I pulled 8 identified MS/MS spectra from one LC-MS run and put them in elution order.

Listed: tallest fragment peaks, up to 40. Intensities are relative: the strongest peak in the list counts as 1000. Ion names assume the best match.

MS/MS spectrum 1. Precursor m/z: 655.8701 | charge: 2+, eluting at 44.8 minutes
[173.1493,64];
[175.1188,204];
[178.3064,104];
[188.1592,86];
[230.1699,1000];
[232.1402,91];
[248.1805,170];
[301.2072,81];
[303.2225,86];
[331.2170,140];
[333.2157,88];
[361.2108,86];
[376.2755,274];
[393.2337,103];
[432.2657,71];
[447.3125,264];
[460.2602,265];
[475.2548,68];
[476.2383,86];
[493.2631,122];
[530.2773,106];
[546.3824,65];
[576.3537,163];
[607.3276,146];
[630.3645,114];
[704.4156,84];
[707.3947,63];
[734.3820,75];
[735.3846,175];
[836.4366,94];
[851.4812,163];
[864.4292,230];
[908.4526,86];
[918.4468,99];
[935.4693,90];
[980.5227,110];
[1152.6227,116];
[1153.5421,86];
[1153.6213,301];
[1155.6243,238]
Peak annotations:
230.1699	tag ion
303.2225	a1
331.2170	b1
376.2755	y1
432.2657	a2
447.3125	y2
460.2602	b2
576.3537	y3
607.3276	b3
704.4156	y4
707.3947	a4
735.3846	b4
836.4366	a5
851.4812	y5
864.4292	b5
918.4468	b6-NH3
935.4693	b6
980.5227	y6
Possible peptides: {"[TMT6plex]-TEFQEAK[TMT6plex]": "99%"}
Monoisotopic mass: 1309.7284 Da
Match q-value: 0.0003
Observed mass: 1309.726 Da

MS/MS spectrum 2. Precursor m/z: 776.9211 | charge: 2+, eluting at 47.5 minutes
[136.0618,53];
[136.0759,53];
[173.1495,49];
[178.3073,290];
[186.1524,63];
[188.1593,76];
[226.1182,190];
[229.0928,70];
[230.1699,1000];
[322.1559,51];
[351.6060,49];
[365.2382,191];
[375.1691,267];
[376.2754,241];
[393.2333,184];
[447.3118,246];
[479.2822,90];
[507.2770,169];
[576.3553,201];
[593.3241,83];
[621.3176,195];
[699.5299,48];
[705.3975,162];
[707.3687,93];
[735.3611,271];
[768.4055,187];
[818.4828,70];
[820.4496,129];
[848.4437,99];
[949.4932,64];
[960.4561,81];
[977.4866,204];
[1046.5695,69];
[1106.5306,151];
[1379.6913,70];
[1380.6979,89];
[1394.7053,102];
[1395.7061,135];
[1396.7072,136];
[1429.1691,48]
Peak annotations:
136.0759	immonium Y
229.0928	internal NN
230.1699	tag ion
365.2382	a1
376.2754	y1
393.2333	b1
447.3118	y2
479.2822	a2
507.2770	b2
576.3553	y3
593.3241	a3
621.3176	b3
705.3975	y4
707.3687	a4
735.3611	b4
768.4055	precursor-NH3++
818.4828	y5
820.4496	a5
848.4437	b5
949.4932	a6
960.4561	b6-NH3
977.4866	b6
1046.5695	y7
1106.5306	b7
Possible peptides: {"[TMT6plex]-YNNNLEEAK[TMT6plex]": "99%"}
Monoisotopic mass: 1551.8299 Da
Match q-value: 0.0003
Taxon: Mus musculus
Observed mass: 1551.828 Da

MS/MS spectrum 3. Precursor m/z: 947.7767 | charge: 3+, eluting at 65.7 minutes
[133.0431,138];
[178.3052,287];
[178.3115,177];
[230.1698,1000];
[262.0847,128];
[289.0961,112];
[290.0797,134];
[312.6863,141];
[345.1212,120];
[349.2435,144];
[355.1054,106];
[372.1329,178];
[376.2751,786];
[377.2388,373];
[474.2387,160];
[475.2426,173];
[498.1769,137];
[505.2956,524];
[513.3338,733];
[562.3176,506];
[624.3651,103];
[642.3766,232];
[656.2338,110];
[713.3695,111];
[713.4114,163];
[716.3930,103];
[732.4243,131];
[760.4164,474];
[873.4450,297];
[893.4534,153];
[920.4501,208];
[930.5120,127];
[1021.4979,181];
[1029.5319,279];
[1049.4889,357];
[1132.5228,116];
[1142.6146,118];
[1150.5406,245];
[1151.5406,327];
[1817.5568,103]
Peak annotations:
133.0431	immonium C(cam)
230.1698	tag ion
262.0847	internal TC[Carbamidomethyl]
289.0961	internal C[Carbamidomethyl]Q
290.0797	internal C[Carbamidomethyl]E
312.6863	y3-H2O++
349.2435	a1
376.2751	y1
377.2388	b1
498.1769	internal C[Carbamidomethyl]AEH
505.2956	b2
513.3338	y2
562.3176	b3
624.3651	y3-H2O
642.3766	y3
713.4114	y4
732.4243	a5
760.4164	b5
873.4450	y5
920.4501	b6
1021.4979	a7
1029.5319	y7
1049.4889	b7
1132.5228	b8-H2O
1142.6146	y8
1150.5406	b8
1151.5406	b8 isotope
Possible peptides: {"[TMT6plex]-FQGPTC[Carbamidomethyl]ETC[Carbamidomethyl]QTC[Carbamidomethyl]LGVC[Carbamidomethyl]AEHK[TMT6plex]": "99%"}
Monoisotopic mass: 2840.3120 Da
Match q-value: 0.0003
Taxon: Mus musculus
Observed mass: 2840.308 Da

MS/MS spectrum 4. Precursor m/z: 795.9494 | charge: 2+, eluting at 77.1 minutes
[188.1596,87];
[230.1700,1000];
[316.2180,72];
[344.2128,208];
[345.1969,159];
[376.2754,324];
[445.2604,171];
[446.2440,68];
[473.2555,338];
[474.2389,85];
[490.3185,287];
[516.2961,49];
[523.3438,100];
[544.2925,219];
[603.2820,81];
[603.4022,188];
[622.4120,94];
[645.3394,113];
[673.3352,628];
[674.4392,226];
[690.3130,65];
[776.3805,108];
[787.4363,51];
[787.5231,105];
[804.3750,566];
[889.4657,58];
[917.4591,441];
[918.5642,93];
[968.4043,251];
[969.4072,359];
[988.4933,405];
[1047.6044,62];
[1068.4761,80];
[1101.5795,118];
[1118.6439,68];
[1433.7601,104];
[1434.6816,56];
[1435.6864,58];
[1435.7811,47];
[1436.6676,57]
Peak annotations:
230.1700	tag ion
316.2180	a1
344.2128	b1
376.2754	y1
445.2604	a2
473.2555	b2
490.3185	y2
516.2961	a3
544.2925	b3
603.4022	y3
645.3394	a4
673.3352	b4
674.4392	y4
776.3805	a5
787.4363	precursor-NH3++
787.5231	y5
804.3750	b5
889.4657	a6
917.4591	b6
918.5642	y6
988.4933	b7
1047.6044	y7
1101.5795	b8
1118.6439	y8
Possible peptides: {"[TMT6plex]-NEAEMLAINK[TMT6plex]": "99%"}
Monoisotopic mass: 1589.8853 Da
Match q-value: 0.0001
Taxon: Mus musculus
Observed mass: 1589.884 Da

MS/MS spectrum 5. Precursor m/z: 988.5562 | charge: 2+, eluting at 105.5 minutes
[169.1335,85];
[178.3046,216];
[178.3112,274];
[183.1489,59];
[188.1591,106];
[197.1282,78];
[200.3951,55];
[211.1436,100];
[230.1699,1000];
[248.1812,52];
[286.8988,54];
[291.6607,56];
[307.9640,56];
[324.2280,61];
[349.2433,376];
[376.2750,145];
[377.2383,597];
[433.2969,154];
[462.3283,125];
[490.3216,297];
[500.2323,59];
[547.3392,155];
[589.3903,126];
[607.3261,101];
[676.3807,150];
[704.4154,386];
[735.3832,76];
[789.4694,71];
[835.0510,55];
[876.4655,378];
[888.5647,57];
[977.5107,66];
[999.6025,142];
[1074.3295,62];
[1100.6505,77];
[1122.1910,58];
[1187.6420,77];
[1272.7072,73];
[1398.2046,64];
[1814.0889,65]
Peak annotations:
183.1489	internal PL-CO
211.1436	internal PL
230.1699	tag ion
324.2280	internal PLI
349.2433	a1
376.2750	y1
377.2383	b1
433.2969	y2
462.3283	a2
490.3216	b2
547.3392	y3
589.3903	b3
676.3807	y4
704.4154	b4
735.3832	y12-NH3++
789.4694	y5
876.4655	b6
977.5107	b7
999.6025	y7
1100.6505	y8
1187.6420	b9
1272.7072	y10
Possible peptides: {"[TMT6plex]-FIVDGDTPLIENGK[TMT6plex]": "99%"}
Monoisotopic mass: 1975.1032 Da
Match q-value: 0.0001
Taxon: Mus musculus
Observed mass: 1975.098 Da

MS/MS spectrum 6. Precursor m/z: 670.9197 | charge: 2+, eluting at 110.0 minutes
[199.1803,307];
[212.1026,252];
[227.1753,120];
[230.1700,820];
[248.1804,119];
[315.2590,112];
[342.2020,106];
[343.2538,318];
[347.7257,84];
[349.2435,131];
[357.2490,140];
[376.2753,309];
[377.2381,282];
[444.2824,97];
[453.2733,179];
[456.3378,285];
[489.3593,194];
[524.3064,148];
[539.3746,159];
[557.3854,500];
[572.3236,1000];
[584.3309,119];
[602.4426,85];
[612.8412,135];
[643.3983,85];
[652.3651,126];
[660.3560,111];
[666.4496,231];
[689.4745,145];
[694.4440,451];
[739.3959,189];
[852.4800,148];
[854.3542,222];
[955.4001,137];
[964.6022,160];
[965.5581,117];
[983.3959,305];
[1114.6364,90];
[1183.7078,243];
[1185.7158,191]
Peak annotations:
230.1700	tag ion
349.2435	a1
376.2753	y1
377.2381	b1
489.3593	y2
524.3064	b2
602.4426	y3
652.3651	b3
689.4745	y4
739.3959	b4
852.4800	b5
964.6022	y6
965.5581	b6
Possible peptides: {"[TMT6plex]-FFQSLLK[TMT6plex]": "99%"}
Monoisotopic mass: 1339.8270 Da
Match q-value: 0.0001
Observed mass: 1339.825 Da

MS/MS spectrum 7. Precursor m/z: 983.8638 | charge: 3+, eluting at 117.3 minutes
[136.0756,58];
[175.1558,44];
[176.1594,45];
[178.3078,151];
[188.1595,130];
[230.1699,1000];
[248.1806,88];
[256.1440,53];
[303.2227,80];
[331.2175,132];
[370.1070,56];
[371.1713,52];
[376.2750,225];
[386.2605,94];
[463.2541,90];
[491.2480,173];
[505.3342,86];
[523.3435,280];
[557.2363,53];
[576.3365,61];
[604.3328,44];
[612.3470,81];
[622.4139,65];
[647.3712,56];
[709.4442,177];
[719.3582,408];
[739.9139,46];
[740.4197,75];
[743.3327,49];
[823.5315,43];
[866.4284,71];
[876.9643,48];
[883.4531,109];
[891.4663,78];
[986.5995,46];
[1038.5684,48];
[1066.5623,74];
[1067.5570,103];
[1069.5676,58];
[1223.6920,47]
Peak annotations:
136.0756	immonium Y
230.1699	tag ion
303.2227	a1
331.2175	b1
371.1713	internal PWS
376.2750	y1
463.2541	a2
491.2480	b2
505.3342	y2-H2O
523.3435	y2
557.2363	internal PWSGE
576.3365	a3
604.3328	b3
612.3470	b6++
622.4139	y3
709.4442	y4
719.3582	b4
866.4284	b5
1223.6920	b6
Possible peptides: {"[TMT6plex]-TC[Carbamidomethyl]IDFK[TMT6plex]PWSGEANYISVFK[TMT6plex]": "99%"}
Monoisotopic mass: 2948.5715 Da
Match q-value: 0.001
Taxon: Mus musculus
Observed mass: 2948.570 Da

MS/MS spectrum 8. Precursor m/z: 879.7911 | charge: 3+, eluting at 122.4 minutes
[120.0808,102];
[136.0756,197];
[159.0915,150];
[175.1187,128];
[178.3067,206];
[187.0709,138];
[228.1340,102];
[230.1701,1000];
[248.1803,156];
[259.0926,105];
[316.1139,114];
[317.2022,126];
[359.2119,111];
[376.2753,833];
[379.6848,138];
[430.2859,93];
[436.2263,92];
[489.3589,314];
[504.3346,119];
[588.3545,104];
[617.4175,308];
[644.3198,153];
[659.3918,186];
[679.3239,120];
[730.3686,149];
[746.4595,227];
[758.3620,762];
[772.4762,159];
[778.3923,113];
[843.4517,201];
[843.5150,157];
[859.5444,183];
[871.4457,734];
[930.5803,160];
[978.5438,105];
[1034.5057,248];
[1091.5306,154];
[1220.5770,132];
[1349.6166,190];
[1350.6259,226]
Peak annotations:
136.0756	immonium Y
187.0709	internal GE
228.1340	internal NL
230.1701	tag ion
259.0926	internal EE
316.1139	internal GEE
359.2119	b1
376.2753	y1
489.3589	y2
617.4175	y3
644.3198	b5
730.3686	a6
746.4595	y4
758.3620	b6
843.4517	a7
859.5444	y5
871.4457	b7
930.5803	y6
1034.5057	b8
1091.5306	b9
1220.5770	b10
1349.6166	b11
1350.6259	b11 isotope
Possible peptides: {"[TMT6plex]-EGGGNNLYGEEMVQALEQLK[TMT6plex]": "99%"}
Monoisotopic mass: 2636.3522 Da
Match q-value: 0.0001
Observed mass: 2636.351 Da

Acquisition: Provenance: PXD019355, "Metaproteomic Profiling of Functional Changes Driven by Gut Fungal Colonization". Sample species: Mus musculus. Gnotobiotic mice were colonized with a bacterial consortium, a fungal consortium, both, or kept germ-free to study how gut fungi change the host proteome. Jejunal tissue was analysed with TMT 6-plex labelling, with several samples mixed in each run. Recorded for this sample: material: jejunal tissue. Digest: trypsin. Data were collected with HCD fragmentation on Orbitrap Fusion Lumos.